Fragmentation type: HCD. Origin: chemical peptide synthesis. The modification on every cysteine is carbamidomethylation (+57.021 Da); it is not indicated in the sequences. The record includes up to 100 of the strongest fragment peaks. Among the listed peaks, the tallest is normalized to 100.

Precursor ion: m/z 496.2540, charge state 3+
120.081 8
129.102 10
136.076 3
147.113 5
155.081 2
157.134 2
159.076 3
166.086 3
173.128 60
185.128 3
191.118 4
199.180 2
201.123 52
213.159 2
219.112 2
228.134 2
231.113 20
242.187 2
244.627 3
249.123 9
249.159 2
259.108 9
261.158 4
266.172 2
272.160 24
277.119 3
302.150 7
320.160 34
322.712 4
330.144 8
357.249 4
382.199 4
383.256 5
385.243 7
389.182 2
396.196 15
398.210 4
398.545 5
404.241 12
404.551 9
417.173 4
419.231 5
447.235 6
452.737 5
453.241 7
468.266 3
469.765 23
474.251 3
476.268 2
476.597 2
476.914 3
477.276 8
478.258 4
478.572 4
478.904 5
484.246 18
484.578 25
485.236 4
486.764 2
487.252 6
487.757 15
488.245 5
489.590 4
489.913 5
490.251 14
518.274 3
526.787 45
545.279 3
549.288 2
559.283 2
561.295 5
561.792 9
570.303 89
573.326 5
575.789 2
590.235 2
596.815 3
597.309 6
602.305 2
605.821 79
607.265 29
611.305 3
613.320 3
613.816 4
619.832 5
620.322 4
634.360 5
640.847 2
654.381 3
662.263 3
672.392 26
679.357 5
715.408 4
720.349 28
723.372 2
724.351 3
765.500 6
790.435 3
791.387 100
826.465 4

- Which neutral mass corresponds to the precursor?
  1485.740 Da, which is the difference m/z − 1.00728 multiplied by 3.

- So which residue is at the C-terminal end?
  R, that is, arginine.

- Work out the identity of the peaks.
  120.081 [immonium F], 136.076 [immonium Y], 249.123 [a2], 259.108 [b2-H2O], 266.172 [y4++], 277.119 [b2], 320.160 [a3], 322.712 [y5++], 330.144 [b3-H2O], 404.241 [y6++], 417.173 [b4-H2O], 453.241 [y11+++], 469.765 [y7++], 490.251 [precursor-H2O+++], 518.274 [y8-NH3++], 526.787 [y8++], 561.295 [y9-H2O++], 561.792 [y9-NH3++], 570.303 [y9++], 596.815 [y10-H2O++], 597.309 [y10-NH3++], 605.821 [y10++], 662.263 [b6-H2O], 679.357 [y11++]

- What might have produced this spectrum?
  EFASNMYLSRLR
How sure: 0.99